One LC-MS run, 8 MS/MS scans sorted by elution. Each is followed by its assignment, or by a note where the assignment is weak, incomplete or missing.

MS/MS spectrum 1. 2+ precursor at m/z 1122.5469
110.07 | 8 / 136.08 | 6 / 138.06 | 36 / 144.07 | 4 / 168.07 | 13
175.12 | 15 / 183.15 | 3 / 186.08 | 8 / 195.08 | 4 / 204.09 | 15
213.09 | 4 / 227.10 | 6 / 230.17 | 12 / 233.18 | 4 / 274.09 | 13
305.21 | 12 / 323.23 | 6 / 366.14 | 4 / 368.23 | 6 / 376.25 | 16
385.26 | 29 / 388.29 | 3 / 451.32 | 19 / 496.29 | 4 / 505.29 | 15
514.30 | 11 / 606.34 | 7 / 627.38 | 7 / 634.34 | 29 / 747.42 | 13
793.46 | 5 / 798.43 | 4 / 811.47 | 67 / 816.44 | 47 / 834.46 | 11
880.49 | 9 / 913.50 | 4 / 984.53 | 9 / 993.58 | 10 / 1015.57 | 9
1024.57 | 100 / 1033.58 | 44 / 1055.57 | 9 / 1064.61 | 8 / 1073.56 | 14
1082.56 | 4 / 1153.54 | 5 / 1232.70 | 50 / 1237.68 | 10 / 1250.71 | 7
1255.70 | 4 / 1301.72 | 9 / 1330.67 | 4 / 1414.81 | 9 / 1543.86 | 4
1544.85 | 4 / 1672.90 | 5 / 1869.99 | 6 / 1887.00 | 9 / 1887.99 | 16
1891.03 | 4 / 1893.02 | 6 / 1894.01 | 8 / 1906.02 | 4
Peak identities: 175.12 -> y1, 227.10 -> EP internal, 305.21 -> tag ion, 368.23 -> y3-17, 376.25 -> b1, 385.26 -> y3, 496.29 -> y4-18, 505.29 -> b2, 514.30 -> y4, 606.34 -> a3, 627.38 -> y5, 634.34 -> b3, 747.42 -> b4, 793.46 -> y7-18, 811.47 -> y7, 816.44 -> b5-98, 880.49 -> y8-98, 913.50 -> b6-98, 984.53 -> b7-98, 993.58 -> y9-98, 1055.57 -> b8-98, 1064.61 -> y10-98, 1073.56 -> precursor-98^2, 1153.54 -> b8, 1232.70 -> y12-98, 1330.67 -> y12
Call: [TMTpro]-AEELS[Phospho]PAALS[Phospho]PSLEPIR 0.98
Elemental formula: C86[13C]7H157N21[15N]2O36P2; Matched intensity: 48%

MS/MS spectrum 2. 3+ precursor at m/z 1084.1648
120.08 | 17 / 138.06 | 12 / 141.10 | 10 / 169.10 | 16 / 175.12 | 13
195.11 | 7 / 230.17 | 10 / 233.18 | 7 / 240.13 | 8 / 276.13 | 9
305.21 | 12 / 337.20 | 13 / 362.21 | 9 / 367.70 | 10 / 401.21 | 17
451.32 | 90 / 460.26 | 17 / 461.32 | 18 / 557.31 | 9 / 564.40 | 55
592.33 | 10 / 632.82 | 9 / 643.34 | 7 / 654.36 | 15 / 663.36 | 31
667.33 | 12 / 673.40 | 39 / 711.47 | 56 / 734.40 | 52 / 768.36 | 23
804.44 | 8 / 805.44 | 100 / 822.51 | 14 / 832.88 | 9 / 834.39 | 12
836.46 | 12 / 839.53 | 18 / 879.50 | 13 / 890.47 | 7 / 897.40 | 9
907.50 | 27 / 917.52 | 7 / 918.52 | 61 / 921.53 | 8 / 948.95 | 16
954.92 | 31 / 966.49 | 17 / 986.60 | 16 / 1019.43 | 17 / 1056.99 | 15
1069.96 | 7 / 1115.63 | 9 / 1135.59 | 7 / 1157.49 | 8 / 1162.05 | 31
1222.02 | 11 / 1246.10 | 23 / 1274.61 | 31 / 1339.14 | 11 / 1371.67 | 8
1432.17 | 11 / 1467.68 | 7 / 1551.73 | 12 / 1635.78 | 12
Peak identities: 120.08 -> F immonium, 141.10 -> AP-28 internal, 169.10 -> AP internal, 276.13 -> FQ internal, 305.21 -> tag ion, 337.20 -> b3^2, 451.32 -> y1, 461.32 -> b1, 564.40 -> y2, 632.82 -> b8^2, 667.33 -> b9-98^2, 673.40 -> b3, 711.47 -> y3, 768.36 -> b11-98^2, 822.51 -> y4-17, 832.88 -> b12-98^2, 836.46 -> b4, 839.53 -> y4, 879.50 -> a5, 890.47 -> b5-17, 897.40 -> b13-98^2, 907.50 -> b5, 954.92 -> b14-98^2, 986.60 -> y5, 1019.43 -> b15-98^2, 1115.63 -> y6, 1135.59 -> b7, 1157.49 -> b17-98^2
Call: [TMTpro]-RPDYAPMES[Phospho]SDEEDEEFQFIK[TMTpro] 0.90; else [TMTpro]-RPDYAPMESS[Phospho]DEEDEEFQFIK[TMTpro] 0.10
The fragments leave the site open.
Elemental formula: C127[13C]14H211N28[15N]4O51PS; Matched intensity: 47%

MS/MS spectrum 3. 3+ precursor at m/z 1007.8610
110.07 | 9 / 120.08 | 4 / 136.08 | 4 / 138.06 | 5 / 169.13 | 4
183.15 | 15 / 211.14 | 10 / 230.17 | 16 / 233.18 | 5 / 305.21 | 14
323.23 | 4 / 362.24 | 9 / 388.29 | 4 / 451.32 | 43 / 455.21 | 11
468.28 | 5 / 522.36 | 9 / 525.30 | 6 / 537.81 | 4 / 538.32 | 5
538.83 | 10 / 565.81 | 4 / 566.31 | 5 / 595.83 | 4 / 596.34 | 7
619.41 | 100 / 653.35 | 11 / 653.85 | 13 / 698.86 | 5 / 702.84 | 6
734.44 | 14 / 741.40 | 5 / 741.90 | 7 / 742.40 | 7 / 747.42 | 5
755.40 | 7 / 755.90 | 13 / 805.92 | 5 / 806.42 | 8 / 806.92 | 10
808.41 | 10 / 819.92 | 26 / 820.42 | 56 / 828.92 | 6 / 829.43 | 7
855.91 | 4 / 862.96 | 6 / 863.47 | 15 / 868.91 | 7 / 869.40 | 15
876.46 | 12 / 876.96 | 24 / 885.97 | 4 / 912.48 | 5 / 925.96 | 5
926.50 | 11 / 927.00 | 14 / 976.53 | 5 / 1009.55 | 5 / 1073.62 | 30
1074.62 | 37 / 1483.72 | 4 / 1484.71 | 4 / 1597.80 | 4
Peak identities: 120.08 -> F immonium, 305.21 -> tag ion, 362.24 -> b1, 451.32 -> y1, 455.21 -> PIED internal, 522.36 -> y2, 538.32 -> b5-98^2, 595.83 -> b6-98^2, 619.41 -> y3, 653.35 -> b7-98^2, 653.85 -> b7-98^2 isotope, 734.44 -> y4, 755.40 -> b9-98^2, 819.92 -> b10-98^2, 863.47 -> y5, 868.91 -> b10^2, 876.46 -> b11-98^2, 876.96 -> b11-98^2 isotope, 1073.62 -> y7, 1074.62 -> y7 isotope
Call: [TMTpro]-GPK[TMTpro]S[Phospho]DDDGFEIVPIEDPAK[TMTpro] 0.99
Elemental formula: C113[13C]21H213N24[15N]6O45P; Matched intensity: 53%

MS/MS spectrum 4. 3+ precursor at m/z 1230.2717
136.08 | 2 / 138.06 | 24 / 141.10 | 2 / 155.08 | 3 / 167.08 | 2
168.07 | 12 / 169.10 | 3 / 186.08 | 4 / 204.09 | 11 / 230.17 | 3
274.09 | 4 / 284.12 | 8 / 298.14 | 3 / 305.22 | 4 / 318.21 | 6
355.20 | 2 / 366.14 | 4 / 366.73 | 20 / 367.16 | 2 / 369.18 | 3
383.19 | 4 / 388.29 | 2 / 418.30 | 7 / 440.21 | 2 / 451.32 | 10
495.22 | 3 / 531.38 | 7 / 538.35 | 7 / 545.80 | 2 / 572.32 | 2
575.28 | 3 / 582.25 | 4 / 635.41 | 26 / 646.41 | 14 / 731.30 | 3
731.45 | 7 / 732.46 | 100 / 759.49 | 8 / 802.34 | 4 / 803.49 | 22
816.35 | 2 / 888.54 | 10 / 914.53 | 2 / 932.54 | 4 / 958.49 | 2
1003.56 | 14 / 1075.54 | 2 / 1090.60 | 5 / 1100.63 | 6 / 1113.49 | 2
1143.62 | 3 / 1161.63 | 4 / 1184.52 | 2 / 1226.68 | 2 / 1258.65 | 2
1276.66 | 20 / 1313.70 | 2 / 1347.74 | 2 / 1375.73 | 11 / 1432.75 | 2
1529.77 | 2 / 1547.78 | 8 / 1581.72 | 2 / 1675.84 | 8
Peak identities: 136.08 -> Y immonium, 141.10 -> PA-28 internal, 155.08 -> PG internal, 169.10 -> PA internal, 284.12 -> PGE internal, 298.14 -> PAE internal, 305.22 -> tag ion, 318.21 -> y3^2, 366.73 -> y4^2, 369.18 -> PAEA internal, 383.19 -> PGEV internal, 418.30 -> b1, 440.21 -> PGEVG internal, 451.32 -> y1, 531.38 -> b2, 538.35 -> y2, 635.41 -> y3, 646.41 -> b3, 732.46 -> y4, 759.49 -> b4, 803.49 -> y5, 888.54 -> b5, 914.53 -> y6-18, 932.54 -> y6, 958.49 -> y17-98^2, 1003.56 -> b6, 1090.60 -> b7, 1100.63 -> y8, 1143.62 -> b8-18, 1161.63 -> b8, 1226.68 -> y10-98, 1258.65 -> b9-18, 1276.66 -> b9, 1313.70 -> y11-98, 1347.74 -> a10, 1375.73 -> b10, 1432.75 -> b11, 1529.77 -> b12-18, 1547.78 -> b12, 1675.84 -> b13
Call: [TMTpro]-LIDLEDSADVGDQPGEVGYSGS[Phospho]PAEAPPSK[TMTpro] 0.80; else [TMTpro]-LIDLEDSADVGDQPGEVGYS[Phospho]GSPAEAPPSK[TMTpro] 0.10
The fragments leave the site open.

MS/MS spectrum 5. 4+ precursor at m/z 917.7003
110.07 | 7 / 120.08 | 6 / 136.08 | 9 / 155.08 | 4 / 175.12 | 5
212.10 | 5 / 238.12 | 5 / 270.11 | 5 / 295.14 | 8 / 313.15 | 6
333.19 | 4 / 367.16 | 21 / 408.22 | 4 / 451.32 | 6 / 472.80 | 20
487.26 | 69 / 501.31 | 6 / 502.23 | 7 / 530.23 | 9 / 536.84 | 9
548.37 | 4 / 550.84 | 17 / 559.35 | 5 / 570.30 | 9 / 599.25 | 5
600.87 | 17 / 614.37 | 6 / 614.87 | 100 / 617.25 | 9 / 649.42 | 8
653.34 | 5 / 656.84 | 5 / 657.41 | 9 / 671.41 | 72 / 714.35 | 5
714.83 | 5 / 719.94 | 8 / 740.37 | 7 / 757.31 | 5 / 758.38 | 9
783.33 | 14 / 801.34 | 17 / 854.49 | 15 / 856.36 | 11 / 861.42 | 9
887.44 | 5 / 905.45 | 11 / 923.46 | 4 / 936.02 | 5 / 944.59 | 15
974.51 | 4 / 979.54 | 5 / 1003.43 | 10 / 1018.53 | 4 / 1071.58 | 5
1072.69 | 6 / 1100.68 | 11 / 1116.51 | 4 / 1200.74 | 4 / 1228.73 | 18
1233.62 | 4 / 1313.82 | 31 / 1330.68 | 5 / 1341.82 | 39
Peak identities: 120.08 -> F immonium, 136.08 -> Y immonium, 155.08 -> PG internal, 175.12 -> y1, 212.10 -> PGG internal, 270.11 -> PGD internal, 313.15 -> PGGT internal, 333.19 -> y3, 367.16 -> PPGD internal, 472.80 -> b6^2, 487.26 -> y5, 501.31 -> b7^2, 530.23 -> PPGDY internal, 550.84 -> b8^2, 570.30 -> y6-98, 614.87 -> b9^2, 617.25 -> PPGDYS internal, 671.41 -> b10^2, 714.83 -> y14^2, 719.94 -> b11^2, 758.38 -> y8-98, 854.49 -> b14^2, 856.36 -> y8, 905.45 -> y9-98, 936.02 -> b15^2, 944.59 -> b6, 979.54 -> b16^2, 1003.43 -> y9, 1018.53 -> y10-98, 1071.58 -> b18-98^2, 1100.68 -> b8, 1116.51 -> y10, 1200.74 -> a9, 1228.73 -> b9, 1233.62 -> y13-98, 1313.82 -> a10, 1330.68 -> y14-98, 1341.82 -> b10
Call: [TMTpro]-RVVLGDGVQLPPGDYSTT[Phospho]PGGTLFSTT[Phospho]PGGTR 0.75; else [TMTpro]-RVVLGDGVQLPPGDYST[Phospho]TPGGTLFSTT[Phospho]PGGTR 0.15; else [TMTpro]-RVVLGDGVQLPPGDYS[Phospho]TTPGGTLFSTT[Phospho]PGGTR 0.05
The fragments leave the site open.

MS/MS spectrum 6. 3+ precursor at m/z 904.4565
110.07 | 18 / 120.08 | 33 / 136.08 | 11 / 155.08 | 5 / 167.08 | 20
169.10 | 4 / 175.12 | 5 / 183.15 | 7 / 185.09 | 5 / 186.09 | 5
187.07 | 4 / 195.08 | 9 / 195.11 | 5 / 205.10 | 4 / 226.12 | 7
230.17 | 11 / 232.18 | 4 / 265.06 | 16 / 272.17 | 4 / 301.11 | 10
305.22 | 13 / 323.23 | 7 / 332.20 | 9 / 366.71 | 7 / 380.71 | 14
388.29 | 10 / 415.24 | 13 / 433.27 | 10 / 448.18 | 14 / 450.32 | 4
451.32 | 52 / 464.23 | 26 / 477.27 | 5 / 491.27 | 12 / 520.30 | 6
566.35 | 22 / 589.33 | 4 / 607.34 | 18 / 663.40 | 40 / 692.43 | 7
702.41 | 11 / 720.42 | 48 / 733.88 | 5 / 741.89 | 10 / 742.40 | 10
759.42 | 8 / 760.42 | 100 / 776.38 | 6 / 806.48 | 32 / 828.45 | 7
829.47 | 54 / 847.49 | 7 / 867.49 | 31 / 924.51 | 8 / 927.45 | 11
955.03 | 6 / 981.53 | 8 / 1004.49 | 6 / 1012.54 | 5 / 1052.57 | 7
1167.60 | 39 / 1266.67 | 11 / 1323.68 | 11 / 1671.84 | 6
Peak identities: 120.08 -> F immonium, 186.09 -> GGA internal, 187.07 -> AD internal, 205.10 -> FG internal, 265.06 -> PS[Phospho] internal, 301.11 -> GGAD internal, 305.22 -> tag ion, 332.20 -> y3^2, 366.71 -> y4-98^2, 415.24 -> y5-98^2, 433.27 -> b1, 451.32 -> y1, 464.23 -> y5^2, 520.30 -> b2, 566.35 -> y2, 589.33 -> b3-18, 607.34 -> b3, 663.40 -> y3, 692.43 -> a4, 702.41 -> b4-18, 720.42 -> b4, 829.47 -> y5-98, 867.49 -> b5, 924.51 -> b6, 927.45 -> y5, 981.53 -> b7, 1052.57 -> b8, 1167.60 -> b9, 1266.67 -> b10, 1323.68 -> b11, 1671.84 -> b15
Call: [TMTpro]-QSSIFGGADVGFSGGIPS[Phospho]PDK[TMTpro] 0.99
Elemental formula: C105[13C]14H186N25[15N]4O40P; Matched intensity: 59%

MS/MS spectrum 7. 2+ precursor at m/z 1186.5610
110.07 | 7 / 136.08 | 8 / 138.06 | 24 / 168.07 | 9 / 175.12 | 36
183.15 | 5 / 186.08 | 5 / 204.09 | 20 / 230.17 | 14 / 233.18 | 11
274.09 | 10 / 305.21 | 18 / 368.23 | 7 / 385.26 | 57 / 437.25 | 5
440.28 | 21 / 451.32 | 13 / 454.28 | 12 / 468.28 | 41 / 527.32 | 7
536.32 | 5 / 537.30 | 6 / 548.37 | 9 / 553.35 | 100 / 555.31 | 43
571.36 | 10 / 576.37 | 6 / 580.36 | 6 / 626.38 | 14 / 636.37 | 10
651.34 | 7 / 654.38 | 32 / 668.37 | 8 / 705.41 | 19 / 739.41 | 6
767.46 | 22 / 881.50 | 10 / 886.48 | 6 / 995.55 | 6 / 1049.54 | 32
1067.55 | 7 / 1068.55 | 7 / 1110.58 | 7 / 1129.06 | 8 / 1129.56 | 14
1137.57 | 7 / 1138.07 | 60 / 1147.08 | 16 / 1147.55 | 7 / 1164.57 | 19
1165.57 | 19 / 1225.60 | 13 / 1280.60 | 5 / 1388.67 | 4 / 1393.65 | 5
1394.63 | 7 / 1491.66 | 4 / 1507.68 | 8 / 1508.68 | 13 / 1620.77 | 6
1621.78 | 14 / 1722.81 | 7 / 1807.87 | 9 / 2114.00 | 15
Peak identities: 136.08 -> Y immonium, 175.12 -> y1, 305.21 -> tag ion, 368.23 -> y3-17, 385.26 -> y3, 440.28 -> a1, 454.28 -> y4-98, 468.28 -> b1, 527.32 -> a2, 537.30 -> b2-18, 553.35 -> y5-98, 555.31 -> b2, 626.38 -> a3, 636.37 -> b3-18, 654.38 -> b3, 668.37 -> y6-98, 739.41 -> y7-98, 767.46 -> b4, 881.50 -> b5, 886.48 -> y8-98, 995.55 -> b6, 1049.54 -> y9-98, 1110.58 -> b7, 1137.57 -> precursor-98^2, 1164.57 -> y10-98, 1165.57 -> y10-98 isotope, 1225.60 -> b8, 1388.67 -> b9, 1393.65 -> y12-98, 1507.68 -> y13-98, 1508.68 -> y13-98 isotope, 1620.77 -> y14-98
Call: [TMTpro]-YSVLNNDDYFADVS[Phospho]PLR 0.99
Elemental formula: C97[13C]7H156N23[15N]2O36P; Matched intensity: 62%

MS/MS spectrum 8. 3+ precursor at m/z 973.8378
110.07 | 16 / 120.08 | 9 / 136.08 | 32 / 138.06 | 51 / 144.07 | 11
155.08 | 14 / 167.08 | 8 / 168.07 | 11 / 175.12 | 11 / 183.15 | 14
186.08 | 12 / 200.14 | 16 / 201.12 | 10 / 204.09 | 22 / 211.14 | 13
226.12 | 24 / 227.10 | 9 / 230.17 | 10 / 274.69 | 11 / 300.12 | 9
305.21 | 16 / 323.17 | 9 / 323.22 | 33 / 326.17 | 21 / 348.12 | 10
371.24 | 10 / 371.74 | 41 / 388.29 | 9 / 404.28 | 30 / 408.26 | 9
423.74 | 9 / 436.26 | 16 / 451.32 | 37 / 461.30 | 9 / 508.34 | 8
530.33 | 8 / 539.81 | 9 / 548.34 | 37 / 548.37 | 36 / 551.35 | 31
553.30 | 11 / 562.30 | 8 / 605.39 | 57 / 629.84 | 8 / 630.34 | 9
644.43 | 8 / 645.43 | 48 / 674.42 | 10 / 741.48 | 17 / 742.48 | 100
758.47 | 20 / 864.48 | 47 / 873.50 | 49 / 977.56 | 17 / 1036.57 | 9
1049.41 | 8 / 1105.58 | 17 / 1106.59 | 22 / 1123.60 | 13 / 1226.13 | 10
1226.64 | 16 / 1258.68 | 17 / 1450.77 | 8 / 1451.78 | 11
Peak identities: 136.08 -> Y immonium, 305.21 -> tag ion, 326.17 -> PLD internal, 404.28 -> b1, 451.32 -> y1, 461.30 -> b2, 508.34 -> y2, 530.33 -> b3-18, 548.34 -> b3, 605.39 -> y3, 629.84 -> y10-98^2, 630.34 -> y10-98^2 isotope, 674.42 -> y4-98, 758.47 -> b5, 873.50 -> b6, 1036.57 -> b7, 1105.58 -> b8-18, 1106.59 -> b8-18 isotope, 1123.60 -> b8, 1258.68 -> y10-98, 1450.77 -> b11, 1451.78 -> b11 isotope
Call: [TMTpro]-VGSPLDYSLVDLPSTNGQS[Phospho]PGK[TMTpro] 0.95
Elemental formula: C113[13C]14H206N27[15N]4O44P; Matched intensity: 36%

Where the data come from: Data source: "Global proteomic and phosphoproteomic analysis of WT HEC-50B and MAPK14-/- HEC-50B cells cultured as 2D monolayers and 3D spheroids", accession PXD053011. The sample was sourced from Homo sapiens. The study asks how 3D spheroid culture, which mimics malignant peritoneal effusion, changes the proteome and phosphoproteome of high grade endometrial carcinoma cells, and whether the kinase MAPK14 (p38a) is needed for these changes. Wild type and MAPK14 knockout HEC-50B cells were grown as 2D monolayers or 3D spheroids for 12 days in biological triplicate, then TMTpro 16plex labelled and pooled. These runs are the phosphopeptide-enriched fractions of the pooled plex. Digestion: trypsin. The measurements used Orbitrap Exploris 480 as the mass spectrometer and HCD for fragmentation.